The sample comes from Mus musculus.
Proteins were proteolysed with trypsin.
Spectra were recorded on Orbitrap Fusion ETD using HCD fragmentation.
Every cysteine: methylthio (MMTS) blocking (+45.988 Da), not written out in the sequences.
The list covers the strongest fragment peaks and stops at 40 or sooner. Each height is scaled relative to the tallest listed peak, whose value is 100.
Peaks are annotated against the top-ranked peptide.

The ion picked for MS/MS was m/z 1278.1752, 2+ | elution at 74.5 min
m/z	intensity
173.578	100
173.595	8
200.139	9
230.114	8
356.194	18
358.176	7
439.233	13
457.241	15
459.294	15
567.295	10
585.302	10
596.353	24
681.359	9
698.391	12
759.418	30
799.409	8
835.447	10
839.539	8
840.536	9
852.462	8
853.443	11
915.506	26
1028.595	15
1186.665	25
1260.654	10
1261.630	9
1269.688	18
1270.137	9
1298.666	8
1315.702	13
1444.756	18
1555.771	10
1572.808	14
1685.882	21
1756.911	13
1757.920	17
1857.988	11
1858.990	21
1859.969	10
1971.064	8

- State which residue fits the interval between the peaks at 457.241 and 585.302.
  gap=128.061; residue=glutamine (Q); residue mass=128.059

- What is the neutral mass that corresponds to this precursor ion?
  2554.336 Da, where the mass equals 2 times (m/z − 1.00728).

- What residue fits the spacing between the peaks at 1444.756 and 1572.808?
  The residue matching the gap of 128.052 is glutamine (Q), residue mass 128.059.

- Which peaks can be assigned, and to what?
  459.294 y4 | 596.353 y5 | 759.418 y6 | 915.506 y8 | 1028.595 y9 | 1186.665 y11 | 1315.702 y12 | 1444.756 y13 | 1572.808 y14 | 1685.882 y15 | 1756.911 y16 | 1857.988 y17 | 1971.064 y18 | 356.194 b3 | 457.241 b4 | 585.302 b5 | 698.391 b6 | 1298.666 y12-NH3 | 1555.771 y14-NH3 | 439.233 b4-H2O | 567.295 b5-H2O | 681.359 b6-NH3 | 852.462 b8-H2O | 853.443 b8-NH3 | 200.139 a2 | 1269.688 p-NH3²⁺ | 230.114 int. QT | 358.176 int. QTQ | 1757.920 y16 M+1 | 1858.990 y17 M+1

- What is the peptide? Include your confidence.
  - NLQTQLTALQEEGTLGVYHAQLK: 99%